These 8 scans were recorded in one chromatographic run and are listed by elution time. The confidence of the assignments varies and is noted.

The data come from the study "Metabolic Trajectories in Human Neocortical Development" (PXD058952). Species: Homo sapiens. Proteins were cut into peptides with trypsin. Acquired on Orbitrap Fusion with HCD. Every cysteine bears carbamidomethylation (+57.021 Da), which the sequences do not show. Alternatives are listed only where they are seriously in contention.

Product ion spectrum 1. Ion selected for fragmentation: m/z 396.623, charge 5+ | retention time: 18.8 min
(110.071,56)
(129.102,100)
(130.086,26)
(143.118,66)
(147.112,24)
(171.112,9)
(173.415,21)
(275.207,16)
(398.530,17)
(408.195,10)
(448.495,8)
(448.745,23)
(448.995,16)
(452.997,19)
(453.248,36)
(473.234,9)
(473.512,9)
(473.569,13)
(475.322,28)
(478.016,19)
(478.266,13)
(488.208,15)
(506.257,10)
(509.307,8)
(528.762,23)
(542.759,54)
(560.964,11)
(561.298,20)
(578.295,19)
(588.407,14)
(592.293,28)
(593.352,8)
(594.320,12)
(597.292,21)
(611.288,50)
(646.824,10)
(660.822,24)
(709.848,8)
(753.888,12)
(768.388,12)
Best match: AVSREDSQRPGAHLTVKK
Certainty: 90%
Modifications: none
Bond coverage: 6 of 17
Residues whose order the peaks leave open: A1-V2, S3-G11, A12-H13, T15-V16
Annotation:
110.071: imm. H
129.102: y1-H2O+
130.086: y1-NH3+
143.118: a2+
147.112: y1+
171.112: b2+
275.207: y2+
475.322: y4+
488.208: int SRED
588.407: y5+
592.293: b11++

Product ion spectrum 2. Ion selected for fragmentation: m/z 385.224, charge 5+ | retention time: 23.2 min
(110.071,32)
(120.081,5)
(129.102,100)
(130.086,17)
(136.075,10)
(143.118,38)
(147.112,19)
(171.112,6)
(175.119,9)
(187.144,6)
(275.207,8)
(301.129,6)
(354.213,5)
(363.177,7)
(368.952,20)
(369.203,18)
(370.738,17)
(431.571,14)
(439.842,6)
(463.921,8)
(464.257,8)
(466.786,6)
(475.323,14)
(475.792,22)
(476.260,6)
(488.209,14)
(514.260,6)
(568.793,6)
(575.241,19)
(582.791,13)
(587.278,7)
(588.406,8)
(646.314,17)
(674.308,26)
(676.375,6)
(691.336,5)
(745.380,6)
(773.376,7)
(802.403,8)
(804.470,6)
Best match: AVSREDSVKPGAHLTVKK
Certainty: 90%
Modifications: none
Bond coverage: 6 of 17
From protein: Heterogeneous nuclear ribonucleoprotein A3 (HNRNPA3, P51991)
Residues whose order the peaks leave open: A1-V2, S3-K9, P10-H13, T15-V16
Annotation:
110.071: imm. H
129.102: y1-H2O+
130.086: y1-NH3+
143.118: a2+
147.112: y1+
171.112: b2+
275.207: y2+
354.213: int KPGA
363.177: int PGAH
466.786: y9-H2O++
475.323: y4+
475.792: y9++
476.260: int PGAHL
488.209: int SRED
588.406: y5+

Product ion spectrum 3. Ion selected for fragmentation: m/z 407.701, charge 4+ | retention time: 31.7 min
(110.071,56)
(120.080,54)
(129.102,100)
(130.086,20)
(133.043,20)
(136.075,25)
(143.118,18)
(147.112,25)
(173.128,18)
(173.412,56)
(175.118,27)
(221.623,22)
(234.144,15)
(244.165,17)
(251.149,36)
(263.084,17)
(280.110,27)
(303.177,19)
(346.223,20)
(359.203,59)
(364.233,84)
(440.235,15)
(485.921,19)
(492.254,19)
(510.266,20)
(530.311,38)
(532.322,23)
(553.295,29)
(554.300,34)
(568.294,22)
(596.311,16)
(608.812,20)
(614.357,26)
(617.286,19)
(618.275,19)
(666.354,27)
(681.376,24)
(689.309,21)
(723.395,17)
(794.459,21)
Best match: CFSQSSHLIQHQR
Certainty: 99%
Modifications: only the fixed ones
Bond coverage: 7 of 12
From protein: Zinc finger protein 22 (ZNF22, P17026)
Residues whose order the peaks leave open: C1-Q4, S5-H7
Annotation:
110.071: imm. H
120.080: imm. F
133.043: a1+
175.118: y1+
280.110: a2+
303.177: y2+
364.233: int HLI
440.235: y3+
553.295: y9++
568.294: y4+
608.812: y10-NH3++
681.376: y5+
794.459: y6+

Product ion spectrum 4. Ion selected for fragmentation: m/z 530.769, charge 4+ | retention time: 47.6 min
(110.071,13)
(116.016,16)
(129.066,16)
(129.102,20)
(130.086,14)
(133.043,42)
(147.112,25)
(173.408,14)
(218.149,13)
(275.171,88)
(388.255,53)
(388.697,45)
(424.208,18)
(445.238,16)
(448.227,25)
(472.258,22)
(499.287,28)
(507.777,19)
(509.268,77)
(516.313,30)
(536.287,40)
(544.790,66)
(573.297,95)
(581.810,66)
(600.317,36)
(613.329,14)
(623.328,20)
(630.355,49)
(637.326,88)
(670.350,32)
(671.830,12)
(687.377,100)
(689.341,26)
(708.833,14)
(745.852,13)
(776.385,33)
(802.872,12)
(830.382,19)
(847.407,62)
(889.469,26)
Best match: M[Oxidation]REIVLTQTGQCGNQIGAK
Certainty: 99%
Modifications: oxidation on M1
Bond coverage: 10 of 18
From protein: Tubulin beta 8B (TUBB8B, A6NNZ2)
Residues whose order the peaks leave open: M1-T9
Annotation:
129.066: int GA
129.102: y1-H2O+
130.086: y1-NH3+
133.043: imm. C(cam)
147.112: y1+
218.149: y2+
275.171: y3+
388.255: y4+
424.208: y8++
499.287: y5-NH3+
516.313: y5+
544.790: b9++
573.297: b10++
613.329: y6-NH3+
630.355: y6+
637.326: b11++
670.350: y7-NH3+
687.377: y7+
708.833: b12-NH3++
745.852: b13++
802.872: b14++
830.382: y8-NH3+
847.407: y8+

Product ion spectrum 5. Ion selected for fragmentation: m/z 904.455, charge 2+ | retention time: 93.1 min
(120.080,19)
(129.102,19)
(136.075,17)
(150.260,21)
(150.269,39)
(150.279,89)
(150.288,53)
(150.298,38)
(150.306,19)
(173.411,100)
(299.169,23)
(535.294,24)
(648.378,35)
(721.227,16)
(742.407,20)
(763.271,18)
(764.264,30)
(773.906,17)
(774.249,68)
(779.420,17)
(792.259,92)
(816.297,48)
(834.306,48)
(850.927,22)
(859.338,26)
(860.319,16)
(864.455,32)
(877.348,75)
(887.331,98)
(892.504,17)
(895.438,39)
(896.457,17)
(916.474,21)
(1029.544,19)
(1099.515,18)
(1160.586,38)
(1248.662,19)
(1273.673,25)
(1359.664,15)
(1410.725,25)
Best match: FDRGYISPYFINTSK
Certainty: 60%
Annotation:
120.080: imm. F
129.102: y1-H2O+
136.075: imm. Y
895.438: precursor-H2O++
1099.515: b9+
1359.664: b11+
Likely also present: ANIVHLMLSSPEQIQK/2 at m/z 904.49, with b3+ 299.169, b6+ 648.378, y6+ 742.407, b7+ 779.420, b8+ 892.504, y8+ 916.474

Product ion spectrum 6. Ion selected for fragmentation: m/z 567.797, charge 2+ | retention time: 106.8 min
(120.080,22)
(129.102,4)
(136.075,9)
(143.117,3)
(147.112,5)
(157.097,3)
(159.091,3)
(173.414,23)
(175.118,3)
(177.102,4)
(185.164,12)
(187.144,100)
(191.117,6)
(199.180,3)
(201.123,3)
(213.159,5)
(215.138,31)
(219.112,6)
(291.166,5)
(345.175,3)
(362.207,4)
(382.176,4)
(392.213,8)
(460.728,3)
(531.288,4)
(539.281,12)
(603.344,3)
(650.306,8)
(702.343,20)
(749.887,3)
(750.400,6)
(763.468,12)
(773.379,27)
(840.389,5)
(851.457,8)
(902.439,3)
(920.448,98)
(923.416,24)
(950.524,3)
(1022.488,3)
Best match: TIFAYFTGSK
Certainty: 99%
Modifications: none
Bond coverage: 7 of 9
From protein: Thioredoxin domain-containing protein 17 (TXNDC17, Q9BRA2)
Residues whose order the peaks leave open: T1-I2, G8-S9
Annotation:
120.080: imm. F
129.102: y1-H2O+
136.075: imm. Y
147.112: y1+
187.144: a2+
191.117: int FA-CO
215.138: b2+
219.112: int FA
291.166: y3+
362.207: b3+
382.176: int FAY
392.213: y4+
460.728: y8++
539.281: y5+
702.343: y6+
773.379: y7+
902.439: y8-H2O+
920.448: y8+

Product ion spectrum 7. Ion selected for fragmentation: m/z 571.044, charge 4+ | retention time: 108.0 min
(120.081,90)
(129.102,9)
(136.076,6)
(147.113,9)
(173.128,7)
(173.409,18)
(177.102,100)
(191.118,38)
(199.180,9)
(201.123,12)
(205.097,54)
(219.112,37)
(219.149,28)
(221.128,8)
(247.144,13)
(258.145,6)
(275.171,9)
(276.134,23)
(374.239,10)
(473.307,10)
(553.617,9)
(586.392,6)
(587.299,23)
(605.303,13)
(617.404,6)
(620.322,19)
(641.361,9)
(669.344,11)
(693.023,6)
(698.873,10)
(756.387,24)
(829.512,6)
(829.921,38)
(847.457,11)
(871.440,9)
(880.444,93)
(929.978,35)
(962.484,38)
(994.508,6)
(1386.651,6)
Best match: GFAFVTFDDHDTVDKIVVQK
Certainty: 99%
Modifications: none
Bond coverage: 14 of 19
From protein: Heterogeneous nuclear ribonucleoprotein A3 (HNRNPA3, P51991)
Residues whose order the peaks leave open: G1-F2, H10-V13, D14-K15
Annotation:
120.081: imm. F
129.102: y1-H2O+
147.113: y1+
173.128: int VT-CO
177.102: a2+
191.118: int FA-CO
201.123: int VT
205.097: b2+
219.112: int FA
219.149: int FV-CO
247.144: int FV
258.145: y2-NH3+
275.171: y2+
276.134: b3+
374.239: y3+
473.307: y4+
553.617: y14+++
586.392: y5+
587.299: y15+++
605.303: b6-H2O+
620.322: y16+++
641.361: y11++
669.344: y17+++
693.023: y18+++
698.873: y12++
756.387: y13++
829.512: y7+
829.921: y14++
871.440: y15-H2O++
880.444: y15++
929.978: y16++
994.508: y17-H2O++

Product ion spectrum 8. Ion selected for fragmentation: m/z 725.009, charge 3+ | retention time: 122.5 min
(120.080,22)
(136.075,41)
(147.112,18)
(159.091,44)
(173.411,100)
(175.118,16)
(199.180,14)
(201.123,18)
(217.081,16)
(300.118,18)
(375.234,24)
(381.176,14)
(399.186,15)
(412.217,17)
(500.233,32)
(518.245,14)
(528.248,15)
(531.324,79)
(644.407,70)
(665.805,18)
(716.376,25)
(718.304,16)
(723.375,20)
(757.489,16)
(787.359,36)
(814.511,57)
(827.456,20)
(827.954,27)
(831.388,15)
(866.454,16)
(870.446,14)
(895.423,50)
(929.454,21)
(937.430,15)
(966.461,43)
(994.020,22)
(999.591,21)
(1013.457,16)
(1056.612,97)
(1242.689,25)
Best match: TDLEMQIESLNEELAYM[Oxidation]K
Certainty: 90%
Modifications: oxidation on M17
Bond coverage: 6 of 17
Residues whose order the peaks leave open: T1-D2, L3-Q6, E8-L10, N11-L14, A15-M17
Annotation:
136.075: imm. Y
147.112: y1+
217.081: b2+
528.248: y4+
718.304: b6+
831.388: b7+
1013.457: y8+